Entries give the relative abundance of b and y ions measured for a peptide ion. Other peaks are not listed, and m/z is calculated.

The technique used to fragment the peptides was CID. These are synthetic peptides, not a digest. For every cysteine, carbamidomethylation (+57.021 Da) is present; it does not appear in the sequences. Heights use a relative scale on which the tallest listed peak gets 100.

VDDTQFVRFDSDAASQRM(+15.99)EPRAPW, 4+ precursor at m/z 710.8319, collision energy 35
#1 [205.097, 1] (y1+)
#2 [215.103, 3] (b2+)
#3 [302.150, 1] (y2+)
#4 [330.130, 1] (b3+)
#5 [373.187, 1] (y3+)
#6 [378.195, 1] (y6++)
#7 [396.198, 1] (y9+++)
#8 [425.208, 1] (y10+++)
#9 [431.177, 2] (b4+)
#10 [451.713, 1] (y7++)
#11 [472.566, 1] (y12+++)
#12 [481.241, 3] (b8++)
#13 [529.288, 1] (y4+)
#14 [529.764, 1] (y8++)
#15 [554.775, 1] (b9++)
#16 [559.236, 4] (b5+)
#17 [578.262, 1] (y15+++)
#18 [593.793, 1] (y9++)
#19 [612.288, 10] (b10++)
#20 [626.341, 10] (y5+)
#21 [627.285, 7] (y16+++)
#22 [637.309, 4] (y10++)
#23 [646.970, 3] (b17+++)
#24 [655.804, 4] (b11++)
#25 [672.828, 8] (y11++)
#26 [679.318, 18] (y17+++)
#27 [695.981, 6] (b18+++)
#28 [708.346, 1] (y12++)
#29 [713.318, 1] (b12++)
#30 [748.836, 3] (b13++)
#31 [755.383, 5] (y6+)
#32 [761.364, 33] (y19+++)
#33 [765.860, 8] (y13++)
#34 [784.355, 3] (b14++)
#35 [804.050, 25] (y20+++)
#36 [805.373, 5] (b7+)
#37 [809.376, 18] (y14++)
#38 [823.380, 1] (b21+++)
#39 [847.059, 2] (b22+++)
#40 [866.889, 4] (y15++)
#41 [876.075, 100] (y22+++)
#42 [879.410, 2] (b23+++)
#43 [891.900, 1] (b16++)
#44 [902.419, 3] (y7+)
#45 [940.423, 8] (y16++)
#46 [961.474, 1] (b8+)
#47 [969.951, 1] (b17++)
#48 [1043.468, 1] (b18++)
#49 [1058.520, 1] (y8+)
#50 [1108.542, 1] (b9+)
#51 [1141.542, 1] (y19++)
#52 [1156.516, 1] (b20++)
#53 [1186.579, 1] (y9+)
#54 [1205.572, 1] (y20++)
#55 [1223.569, 1] (b10+)
#56 [1234.567, 1] (b21++)
#57 [1270.085, 1] (b22++)
#58 [1310.601, 1] (b11+)
#59 [1425.628, 1] (b12+)

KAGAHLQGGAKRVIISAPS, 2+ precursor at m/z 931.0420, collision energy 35
#1 [274.140, 1] (y3+)
#2 [328.198, 1] (b4+)
#3 [361.172, 1] (y4+)
#4 [446.243, 1] (b10++)
#5 [465.257, 2] (b5+)
#6 [474.256, 1] (y5+)
#7 [510.291, 1] (b11++)
#8 [521.324, 1] (y10++)
#9 [578.341, 4] (b6+)
#10 [578.346, 4] (y12++)
#11 [587.340, 1] (y6+)
#12 [588.341, 1] (b12++)
#13 [637.876, 2] (b13++)
#14 [642.375, 1] (y13++)
#15 [686.408, 3] (y7+)
#16 [694.418, 12] (b14++)
#17 [706.399, 4] (b7+)
#18 [750.960, 33] (b15++)
#19 [763.421, 2] (b8+)
#20 [767.447, 4] (y15++)
#21 [794.476, 12] (b16++)
#22 [820.442, 1] (b9+)
#23 [829.994, 100] (b17++)
#24 [831.476, 10] (y17++)
#25 [842.509, 4] (y8+)
#26 [866.995, 8] (y18++)
#27 [878.521, 11] (b18++)
#28 [891.480, 4] (b10+)
#29 [970.604, 2] (y9+)
#30 [1019.574, 2] (b11+)
#31 [1041.641, 1] (y10+)
#32 [1098.663, 2] (y11+)
#33 [1155.684, 9] (y12+)
#34 [1175.676, 2] (b12+)
#35 [1274.744, 2] (b13+)
#36 [1283.743, 6] (y13+)
#37 [1387.828, 2] (b14+)
#38 [1396.827, 3] (y14+)
#39 [1500.912, 1] (b15+)
#40 [1533.886, 2] (y15+)
#41 [1604.923, 1] (y16+)
#42 [1658.981, 1] (b17+)
#43 [1661.945, 1] (y17+)
#44 [1732.982, 1] (y18+)

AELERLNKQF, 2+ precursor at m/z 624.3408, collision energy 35
#1 [166.086, 1] (y1+)
#2 [201.087, 5] (b2+)
#3 [294.145, 8] (y2+)
#4 [314.171, 2] (b3+)
#5 [325.187, 1] (y5++)
#6 [403.238, 2] (y6++)
#7 [413.725, 1] (b7++)
#8 [422.240, 4] (y3+)
#9 [443.214, 2] (b4+)
#10 [467.759, 1] (y7++)
#11 [477.772, 6] (b8++)
#12 [524.301, 32] (y8++)
#13 [536.283, 3] (y4+)
#14 [541.801, 100] (b9++)
#15 [588.822, 4] (y9++)
#16 [599.315, 6] (b5+)
#17 [649.367, 1] (y5+)
#18 [712.399, 9] (b6+)
#19 [805.468, 8] (y6+)
#20 [826.442, 19] (b7+)
#21 [934.510, 5] (y7+)
#22 [954.537, 68] (b8+)
#23 [1047.595, 4] (y8+)
#24 [1082.595, 1] (b9+)
#25 [1176.637, 1] (y9+)

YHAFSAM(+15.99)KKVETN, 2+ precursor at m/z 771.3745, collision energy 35
#1 [234.108, 5] (y2+)
#2 [301.130, 60] (b2+)
#3 [372.167, 42] (b3+)
#4 [590.303, 67] (b10++)
#5 [590.314, 67] (y5+)
#6 [654.824, 100] (b11++)
#7 [705.348, 75] (b12++)
#8 [824.340, 6] (b7+)
#9 [936.482, 12] (y8+)
#10 [952.435, 6] (b8+)
#11 [1023.514, 10] (y9+)
#12 [1080.530, 18] (b9+)
#13 [1170.582, 20] (y10+)
#14 [1179.598, 30] (b10+)
#15 [1241.620, 39] (y11+)

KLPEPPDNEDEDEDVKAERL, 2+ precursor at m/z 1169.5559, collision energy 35
#1 [339.239, 1] (b3+)
#2 [417.246, 1] (y3+)
#3 [468.282, 4] (b4+)
#4 [488.283, 3] (y4+)
#5 [565.334, 1] (b5+)
#6 [568.267, 1] (b10++)
#7 [602.296, 1] (y10++)
#8 [616.378, 2] (y5+)
#9 [659.810, 1] (y11++)
#10 [662.387, 1] (b6+)
#11 [690.302, 1] (b12++)
#12 [715.446, 16] (y6+)
#13 [754.823, 1] (b13++)
#14 [777.414, 6] (b7+)
#15 [781.352, 1] (y13++)
#16 [812.336, 1] (b14++)
#17 [830.473, 4] (y7+)
#18 [838.866, 2] (y14++)
#19 [861.871, 1] (b15++)
#20 [887.392, 2] (y15++)
#21 [891.457, 1] (b8+)
#22 [935.919, 100] (y16++)
#23 [959.516, 13] (y8+)
#24 [961.437, 1] (b17++)
#25 [1000.440, 1] (y17++)
#26 [1020.500, 1] (b9+)
#27 [1025.958, 1] (b18++)
#28 [1048.966, 41] (y18++)
#29 [1074.543, 3] (y9+)
#30 [1104.009, 2] (b19++)
#31 [1105.508, 13] (y19++)
#32 [1135.527, 7] (b10+)
#33 [1203.585, 10] (y10+)
#34 [1264.569, 1] (b11+)
#35 [1318.612, 3] (y11+)
#36 [1379.596, 6] (b12+)
#37 [1447.655, 1] (y12+)
#38 [1508.639, 2] (b13+)
#39 [1561.698, 16] (y13+)
#40 [1623.666, 7] (b14+)
#41 [1676.725, 2] (y14+)
#42 [1722.734, 1] (b15+)
#43 [1773.777, 3] (y15+)
#44 [1850.829, 1] (b16+)
#45 [1870.830, 18] (y16+)
#46 [1921.866, 1] (b17+)
#47 [1999.873, 1] (y17+)

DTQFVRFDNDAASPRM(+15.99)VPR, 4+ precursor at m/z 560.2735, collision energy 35
#1 [175.119, 2] (y1+)
#2 [186.124, 1] (y3++)
#3 [217.082, 6] (b2+)
#4 [257.815, 1] (y6+++)
#5 [272.172, 4] (y2+)
#6 [334.183, 1] (y9+++)
#7 [337.692, 1] (y5++)
#8 [345.140, 5] (b3+)
#9 [371.240, 2] (y3+)
#10 [372.526, 2] (y10+++)
#11 [374.193, 3] (b6++)
#12 [386.218, 2] (y6++)
#13 [410.540, 4] (y11+++)
#14 [429.734, 4] (y7++)
#15 [448.882, 2] (y12+++)
#16 [465.253, 14] (y8++)
#17 [492.209, 9] (b4+)
#18 [497.905, 7] (y13+++)
#19 [500.771, 17] (y9++)
#20 [505.241, 6] (b8++)
#21 [518.276, 4] (y4+)
#22 [549.939, 36] (y14+++)
#23 [574.273, 3] (b15+++)
#24 [582.962, 66] (y15+++)
#25 [591.277, 6] (b5+)
#26 [615.306, 16] (y11++)
#27 [619.775, 4] (b10++)
#28 [623.285, 5] (b16+++)
#29 [655.294, 5] (b11++)
#30 [656.307, 7] (b17+++)
#31 [672.820, 5] (y12++)
#32 [674.671, 100] (y17+++)
#33 [688.658, 2] (b18+++)
#34 [708.353, 4] (y18+++)
#35 [734.329, 1] (b13++)
#36 [746.354, 10] (y13++)
#37 [747.378, 7] (b6+)
#38 [771.429, 2] (y6+)
#39 [782.855, 1] (b14++)
#40 [824.405, 1] (y14++)
#41 [858.461, 1] (y7+)
#42 [894.447, 1] (b7+)
#43 [929.499, 1] (y8+)
#44 [934.423, 1] (b16++)
#45 [947.473, 1] (y16++)
#46 [983.957, 1] (b17++)
#47 [1009.474, 1] (b8+)
#48 [1011.502, 1] (y17++)

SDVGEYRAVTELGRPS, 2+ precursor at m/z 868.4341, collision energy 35
#1 [302.135, 1] (b3+)
#2 [359.156, 1] (b4+)
#3 [359.204, 1] (y3+)
#4 [416.225, 1] (y4+)
#5 [465.256, 1] (y9++)
#6 [488.199, 1] (b5+)
#7 [489.238, 1] (b9++)
#8 [529.309, 6] (y5+)
#9 [539.762, 1] (b10++)
#10 [543.307, 1] (y10++)
#11 [604.283, 1] (b11++)
#12 [624.838, 16] (y11++)
#13 [651.262, 1] (b6+)
#14 [658.352, 1] (y6+)
#15 [689.336, 1] (b13++)
#16 [689.360, 1] (y12++)
#17 [717.870, 1] (y13++)
#18 [759.400, 4] (y7+)
#19 [767.386, 100] (b14++)
#20 [767.405, 100] (y14++)
#21 [807.363, 2] (b7+)
#22 [815.913, 1] (b15++)
#23 [824.918, 2] (y15++)
#24 [858.468, 1] (y8+)
#25 [878.400, 1] (b8+)
#26 [929.505, 5] (y9+)
#27 [977.469, 1] (b9+)
#28 [1078.516, 1] (b10+)
#29 [1085.606, 1] (y10+)
#30 [1207.559, 6] (b11+)
#31 [1248.670, 1] (y11+)
#32 [1320.643, 1] (b12+)
#33 [1377.664, 1] (b13+)
#34 [1377.712, 1] (y12+)
#35 [1434.734, 1] (y13+)
#36 [1533.766, 1] (b14+)
#37 [1533.802, 1] (y14+)

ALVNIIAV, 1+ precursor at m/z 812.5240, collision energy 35
#1 [284.197, 1] (b3+)
#2 [302.207, 1] (y3+)
#3 [398.240, 5] (b4+)
#4 [415.292, 1] (y4+)
#5 [511.324, 50] (b5+)
#6 [529.334, 3] (y5+)
#7 [624.408, 100] (b6+)
#8 [628.403, 2] (y6+)
#9 [695.445, 87] (b7+)

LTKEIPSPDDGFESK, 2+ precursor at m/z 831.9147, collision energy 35
#1 [234.145, 1] (y2+)
#2 [343.234, 3] (b3+)
#3 [363.187, 1] (y3+)
#4 [399.169, 1] (y7++)
#5 [447.696, 1] (y8++)
#6 [472.277, 13] (b4+)
#7 [491.212, 1] (y9++)
#8 [491.266, 1] (b9++)
#9 [510.256, 1] (y4+)
#10 [567.277, 23] (y5+)
#11 [585.361, 33] (b5+)
#12 [682.304, 8] (y6+)
#13 [682.413, 8] (b6+)
#14 [715.346, 1] (b13++)
#15 [724.849, 10] (y13++)
#16 [758.862, 1] (b14++)
#17 [769.445, 3] (b7+)
#18 [775.373, 2] (y14++)
#19 [797.331, 1] (y7+)
#20 [866.498, 1] (b8+)
#21 [894.384, 7] (y8+)
#22 [981.416, 8] (y9+)
#23 [981.525, 8] (b9+)
#24 [1078.469, 100] (y10+)
#25 [1096.552, 9] (b10+)
#26 [1153.573, 1] (b11+)
#27 [1191.553, 10] (y11+)
#28 [1300.642, 1] (b12+)
#29 [1320.595, 4] (y12+)
#30 [1429.685, 3] (b13+)
#31 [1448.690, 1] (y13+)
#32 [1516.717, 1] (b14+)

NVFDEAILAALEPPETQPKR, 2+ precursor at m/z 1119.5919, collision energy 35
#1 [361.187, 1] (b3+)
#2 [400.267, 2] (y3+)
#3 [476.214, 1] (b4+)
#4 [528.325, 1] (y4+)
#5 [605.257, 1] (b5+)
#6 [629.373, 2] (y5+)
#7 [633.346, 1] (y11++)
#8 [676.294, 3] (b6+)
#9 [725.407, 1] (y13++)
#10 [758.416, 1] (y6+)
#11 [781.949, 1] (y14++)
#12 [789.378, 6] (b7+)
#13 [817.467, 1] (y15++)
#14 [855.468, 3] (y7+)
#15 [881.989, 2] (y16++)
#16 [902.462, 5] (b8+)
#17 [939.502, 1] (y17++)
#18 [952.521, 100] (y8+)
#19 [973.499, 9] (b9+)
#20 [1013.036, 1] (y18++)
#21 [1032.536, 1] (b19++)
#22 [1044.536, 16] (b10+)
#23 [1062.570, 1] (y19++)
#24 [1081.564, 21] (y9+)
#25 [1157.620, 9] (b11+)
#26 [1194.648, 16] (y10+)
#27 [1265.685, 20] (y11+)
#28 [1286.663, 10] (b12+)
#29 [1336.722, 14] (y12+)
#30 [1383.715, 1] (b13+)
#31 [1449.806, 12] (y13+)
#32 [1480.768, 1] (b14+)
#33 [1562.890, 3] (y14+)
#34 [1609.811, 1] (b15+)
#35 [1633.927, 1] (y15+)
#36 [1710.859, 1] (b16+)
#37 [1762.970, 1] (y16+)
#38 [1838.917, 1] (b17+)
#39 [1877.997, 1] (y17+)
#40 [1935.970, 1] (b18+)

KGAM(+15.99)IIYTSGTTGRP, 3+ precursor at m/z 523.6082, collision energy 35
#1 [165.100, 1] (y3++)
#2 [186.124, 1] (b2+)
#3 [215.624, 1] (y4++)
#4 [257.161, 2] (b3+)
#5 [259.144, 1] (b5++)
#6 [266.148, 1] (y5++)
#7 [272.172, 1] (y2+)
#8 [294.659, 1] (y6++)
#9 [315.686, 5] (b6++)
#10 [329.193, 31] (y3+)
#11 [338.175, 2] (y7++)
#12 [388.698, 4] (y8++)
#13 [397.217, 7] (b7++)
#14 [404.196, 1] (b4+)
#15 [430.241, 10] (y4+)
#16 [447.741, 19] (b8++)
#17 [470.230, 7] (y9++)
#18 [491.257, 8] (b9++)
#19 [517.280, 15] (b5+)
#20 [519.768, 1] (b10++)
#21 [526.772, 1] (y10++)
#22 [531.289, 5] (y5+)
#23 [570.292, 27] (b11++)
#24 [583.314, 1] (y11++)
#25 [588.310, 14] (y6+)
#26 [620.816, 24] (b12++)
#27 [630.364, 14] (b6+)
#28 [649.326, 3] (b13++)
#29 [675.342, 4] (y7+)
#30 [692.350, 1] (y13++)
#31 [720.861, 2] (y14++)
#32 [727.377, 100] (b14++)
#33 [776.390, 1] (y8+)
#34 [793.428, 12] (b7+)
#35 [894.475, 6] (b8+)
#36 [939.453, 1] (y9+)
#37 [981.507, 3] (b9+)
#38 [1038.529, 1] (b10+)

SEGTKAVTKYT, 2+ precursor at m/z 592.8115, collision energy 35
#1 [217.082, 4] (b2+)
#2 [252.127, 1] (b5++)
#3 [274.103, 1] (b3+)
#4 [283.129, 11] (y2+)
#5 [337.179, 1] (b7++)
#6 [375.151, 3] (b4+)
#7 [411.224, 2] (y3+)
#8 [451.751, 3] (b9++)
#9 [456.263, 1] (y8++)
#10 [484.774, 12] (y9++)
#11 [503.246, 3] (b5+)
#12 [512.271, 5] (y4+)
#13 [533.282, 100] (b10++)
#14 [549.295, 3] (y10++)
#15 [574.283, 14] (b6+)
#16 [611.340, 3] (y5+)
#17 [673.352, 11] (b7+)
#18 [682.377, 5] (y6+)
#19 [774.399, 10] (b8+)
#20 [810.472, 3] (y7+)
#21 [902.494, 24] (b9+)
#22 [911.520, 1] (y8+)
#23 [968.541, 3] (y9+)
#24 [1065.557, 2] (b10+)
#25 [1097.584, 1] (y10+)